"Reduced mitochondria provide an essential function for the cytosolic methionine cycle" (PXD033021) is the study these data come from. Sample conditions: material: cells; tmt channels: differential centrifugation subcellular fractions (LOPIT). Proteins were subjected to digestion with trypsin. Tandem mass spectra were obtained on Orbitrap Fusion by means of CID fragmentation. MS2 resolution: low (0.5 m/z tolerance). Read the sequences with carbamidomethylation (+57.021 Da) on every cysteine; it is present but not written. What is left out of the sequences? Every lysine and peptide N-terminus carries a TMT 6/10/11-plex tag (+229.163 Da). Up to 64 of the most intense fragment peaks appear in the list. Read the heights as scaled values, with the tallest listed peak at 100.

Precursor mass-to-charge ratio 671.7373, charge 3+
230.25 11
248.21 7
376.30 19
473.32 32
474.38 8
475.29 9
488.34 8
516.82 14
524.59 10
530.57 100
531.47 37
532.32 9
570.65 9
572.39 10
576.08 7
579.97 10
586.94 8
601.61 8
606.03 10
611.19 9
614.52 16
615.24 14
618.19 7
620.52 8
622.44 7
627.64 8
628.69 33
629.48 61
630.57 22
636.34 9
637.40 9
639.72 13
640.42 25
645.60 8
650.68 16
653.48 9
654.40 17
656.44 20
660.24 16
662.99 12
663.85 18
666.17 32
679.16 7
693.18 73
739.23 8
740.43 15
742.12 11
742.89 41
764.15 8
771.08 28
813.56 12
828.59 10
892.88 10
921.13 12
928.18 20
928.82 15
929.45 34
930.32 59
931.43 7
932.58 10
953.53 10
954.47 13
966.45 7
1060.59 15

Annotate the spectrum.
376.30 y1+ +K, 473.32 y2+ +P, 530.57 y3+ +G, 629.48 y4+ +V, 953.53 y7+ +PVQ, 488.34 b2+ +EE, 932.58 b4+ +SK, 1060.59 b5+ +Q, 628.69 b7++ +PV, 693.18 b8++ +Q, 742.89 b9++ +V, 771.08 b10++ +G, 740.43 y5-NH3+, 474.38 y2+ 13C, 531.47 y3+ 13C, 630.57 y4+ 13C

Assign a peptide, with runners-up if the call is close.
- EESKQPVQVGPK 99%

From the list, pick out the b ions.
b2, b4, b5, b7, b8, b9 and b10.

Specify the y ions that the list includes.
y1, y2, y3, y4 and y7.